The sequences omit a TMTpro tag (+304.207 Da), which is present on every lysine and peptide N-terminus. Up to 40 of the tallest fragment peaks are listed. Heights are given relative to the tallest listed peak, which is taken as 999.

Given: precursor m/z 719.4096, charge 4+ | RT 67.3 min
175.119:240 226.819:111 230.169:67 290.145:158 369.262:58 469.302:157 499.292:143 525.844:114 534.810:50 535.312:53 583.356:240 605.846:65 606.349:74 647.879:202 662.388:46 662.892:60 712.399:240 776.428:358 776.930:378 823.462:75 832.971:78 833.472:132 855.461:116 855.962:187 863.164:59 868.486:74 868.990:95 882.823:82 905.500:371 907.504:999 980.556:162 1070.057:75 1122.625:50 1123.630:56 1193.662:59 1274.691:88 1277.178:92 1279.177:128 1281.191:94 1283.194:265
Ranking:
- KAEIDEEQLAAAPVIIREDR, probability 99%
PTMs: only the fixed ones; Chemical formula: C113[13C]14H214N30[15N]4O40; Calculated mass: 2873.6108 Da; Error: -0.5 ppm; Share of listed intensity explained: 59%; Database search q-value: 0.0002; Residues the ladder does not order: A2-E3, P13-E18
Annotation: 175.119 y(1), 290.145 y(2), 369.262 b(1)++, 469.302 b(3)++, 499.292 y(8)++, 525.844 b(4)++, 534.810 y(9)++, 535.312 y(9)++ M+1, 583.356 b(5)++, 605.846 y(11)++, 606.349 y(11)++ M+1, 647.879 b(6)++, 662.388 y(12)++, 662.892 y(12)++ M+1, 712.399 b(7)++, 776.428 b(8)++, 776.930 b(8)++ M+1, 832.971 b(9)++, 833.472 b(9)++ M+1, 855.461 y(15)++, 855.962 y(15)++ M+1, 868.486 b(10)++, 868.990 b(10)++ M+1, 980.556 y(8)-NH3, 1122.625 y(10)-NH3, 1123.630 y(10)-NH3 M+1, 1193.662 y(11)-NH3

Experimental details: Enzyme used for proteolysis: trypsin. Spectra were acquired on Orbitrap Fusion Lumos.